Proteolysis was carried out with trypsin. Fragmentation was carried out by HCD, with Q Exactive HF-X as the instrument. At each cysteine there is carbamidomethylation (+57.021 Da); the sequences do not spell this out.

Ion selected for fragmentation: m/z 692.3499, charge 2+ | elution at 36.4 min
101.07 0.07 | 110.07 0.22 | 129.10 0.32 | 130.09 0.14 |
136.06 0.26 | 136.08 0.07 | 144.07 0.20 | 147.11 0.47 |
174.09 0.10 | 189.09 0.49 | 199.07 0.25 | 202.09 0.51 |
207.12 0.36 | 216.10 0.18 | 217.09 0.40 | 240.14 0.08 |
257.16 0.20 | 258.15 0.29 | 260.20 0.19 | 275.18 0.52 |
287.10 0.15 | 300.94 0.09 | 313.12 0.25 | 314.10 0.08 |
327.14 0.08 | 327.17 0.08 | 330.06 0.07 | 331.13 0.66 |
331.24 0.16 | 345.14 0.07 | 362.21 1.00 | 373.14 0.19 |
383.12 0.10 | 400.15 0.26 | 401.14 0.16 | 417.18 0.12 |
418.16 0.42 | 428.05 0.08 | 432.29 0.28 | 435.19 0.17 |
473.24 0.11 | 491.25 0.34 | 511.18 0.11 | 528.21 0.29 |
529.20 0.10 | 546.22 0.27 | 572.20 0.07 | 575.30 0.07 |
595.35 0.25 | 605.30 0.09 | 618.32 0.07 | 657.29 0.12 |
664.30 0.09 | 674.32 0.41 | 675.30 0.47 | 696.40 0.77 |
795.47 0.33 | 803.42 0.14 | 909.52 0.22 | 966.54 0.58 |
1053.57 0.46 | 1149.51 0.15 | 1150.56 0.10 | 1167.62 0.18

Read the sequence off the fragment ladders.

Converting the precursor at m/z 692.3499 (2+) to neutral mass gives 1382.685 Da.

The y series is read from the C-terminus and starts from water plus a proton (19.018):
y1 147.11: +128.09 = K
y2 260.20: +113.09 = L/I
y3 331.24: +71.04 = A
y4 432.29: +101.05 = T
y5 595.35: +163.06 = Y
y6 696.40: +101.05 = T
y7 795.47: +99.07 = V
y8 909.52: +114.05 = N
y9 966.54: +57.02 = G
y10 1053.57: +87.03 = S
y11 1167.62: +114.05 = N
Mass difference, last y ion to MH+: 216.07 = a gap that may be D + T, or E + S (this step gives no order)

The b ladder begins at 1.007 (a proton) and is read from the N-terminus:
b2 217.09: +216.08 = a gap that may be D + T, or E + S (this step gives no order)
b3 331.13: +114.04 = N
b4 418.16: +87.03 = S

Result: {216.08}NSGNVTYTALK, incomplete where a mass is shown. Leu and Ile weigh the same, so both are written L.

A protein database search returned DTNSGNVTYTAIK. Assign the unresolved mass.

The gap of 216.08 is DT, calculated 216.075.
Its calculated mass is 1382.668 Da, and the precursor gives 1382.685.

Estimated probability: 99%
Fragment assignments: {"y(1) +K": 147.11, "y(2) +I": 260.20, "y(3) +A": 331.24, "y(4) +T": 432.29, "y(5) +Y": 595.35, "y(6) +T": 696.40, "y(7) +V": 795.47, "y(8) +N": 909.52, "y(9) +G": 966.54, "y(10) +S": 1053.57, "y(11) +N": 1167.62, "b(2) +DT": 217.09, "b(3) +N": 331.13, "b(4) +S": 418.16, "y(1)-18": 129.10, "y(1)-17": 130.09, "b(2)-18": 199.07, "b(3)-18": 313.12, "b(3)-17": 314.10, "b(4)-18": 400.15, "b(4)-17": 401.14, "b(6)-17": 572.20, "a(2)": 189.09, "internal-NS-28": 174.09, "internal-NS": 202.09, "internal-TN": 216.10, "imm. Y": 136.08}